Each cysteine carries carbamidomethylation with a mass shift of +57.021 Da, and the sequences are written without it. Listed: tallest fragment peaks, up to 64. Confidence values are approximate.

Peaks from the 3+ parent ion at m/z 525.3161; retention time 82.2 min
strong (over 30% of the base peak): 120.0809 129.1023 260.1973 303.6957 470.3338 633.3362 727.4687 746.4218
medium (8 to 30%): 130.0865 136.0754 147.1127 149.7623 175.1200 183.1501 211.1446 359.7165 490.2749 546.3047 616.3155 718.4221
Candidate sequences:
* FRLESLTGTVPIIK (prob. 0.99)
Mods: none | Theoretical neutral mass: 1572.9239 Da | Cleavages seen: 7 of 13 | Taxon: Streptococcus mutans | Observed mass: 1572.926 Da
Ion assignments:
  120.0809 imm. F
  129.1023 y1-H2O
  130.0865 y1-NH3
  147.1127 y1
  183.1501 PI-CO internal
  211.1446 PI internal
  260.1973 y2
  470.3338 y4
  546.3047 b4
  616.3155 b5-NH3
  633.3362 b5
  718.4221 a6
  727.4687 y7
  746.4218 b6

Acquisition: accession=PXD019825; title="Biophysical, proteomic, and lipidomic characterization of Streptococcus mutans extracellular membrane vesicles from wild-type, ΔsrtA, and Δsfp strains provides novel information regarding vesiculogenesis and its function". Taxonomy: Streptococcus mutans serotype C. Streptococcus mutans wild type and deletion mutants of sortase A and the 4'-phosphopantetheinyl transferase Sfp were compared. These runs are the proteomes of cytoplasmic membrane preparations from each strain. The design tests how the gene deletions change the membrane proteome. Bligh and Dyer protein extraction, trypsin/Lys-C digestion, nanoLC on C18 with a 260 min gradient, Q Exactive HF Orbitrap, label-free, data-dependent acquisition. The sample: material: cytoplasmic membrane; medium: Terleckyj defined medium; genotype: sfp deletion. Proteins were subjected to digestion with trypsin. Run on Q Exactive HF.